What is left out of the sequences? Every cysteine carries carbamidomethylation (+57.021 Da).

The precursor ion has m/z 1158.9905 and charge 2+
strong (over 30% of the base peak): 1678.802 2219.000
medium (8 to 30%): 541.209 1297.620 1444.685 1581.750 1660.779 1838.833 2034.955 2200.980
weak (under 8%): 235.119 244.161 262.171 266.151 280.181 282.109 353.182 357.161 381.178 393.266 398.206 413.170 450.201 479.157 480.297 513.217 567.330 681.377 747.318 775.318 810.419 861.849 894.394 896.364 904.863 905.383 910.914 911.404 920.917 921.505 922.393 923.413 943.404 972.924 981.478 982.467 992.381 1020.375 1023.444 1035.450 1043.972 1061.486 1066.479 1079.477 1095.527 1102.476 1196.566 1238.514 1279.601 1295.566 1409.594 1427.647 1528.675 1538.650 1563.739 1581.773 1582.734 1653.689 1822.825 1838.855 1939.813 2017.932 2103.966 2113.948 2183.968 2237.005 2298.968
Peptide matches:
#1 DS[Phospho]PVCPHFTTNGNENSSIEK[Label:2H(4)] (0.99)
PTMs: phosphorylation on S2 and a SILAC label on K20
Monoisotopic mass: 2315.9668 Da
Error: -0.1 ppm
Matched intensity: 53%
Cleavages seen: 15 of 19
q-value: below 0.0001
Protein: Lipopolysaccharide-responsive and beige-like anchor protein (LRBA, P50851)
Protein's organism: Homo sapiens
Precursor neutral mass: 2315.966 Da
Identified fragments:
y15 1678.802
y18 2034.955
y12 1297.620
y16 1838.833
y14 1581.750
y13 1444.685
y15-18 1660.779
b5-98 541.209
y19-98 2103.966
y11 1196.566
y18-17 2017.932
y2 280.181
b4-98 381.178
b7-98 775.318
y2-18 262.171
y5 567.330
b8-98 922.393
y6 681.377
y12-18 1279.601
y9 981.478
y4 480.297
y14-18 1563.739
b9-98 1023.444
int. PH 235.119
b13-98 1409.594
y10 1095.527
y16-17^2 911.404
y3 393.266
int. PVC 357.161
b18-98 1939.813
y16-18^2 910.914
b4 479.157
b14-98 1538.650
b8 1020.375
y7 810.419
b3-98 282.109

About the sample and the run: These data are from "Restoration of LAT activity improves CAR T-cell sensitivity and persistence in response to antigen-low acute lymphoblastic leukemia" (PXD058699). Sample organism: Homo sapiens. Digestion of the proteins employed trypsin. Analysis was carried out on Q Exactive HF-X. Fragments with a clear isotope pattern were recalculated as singly charged ions.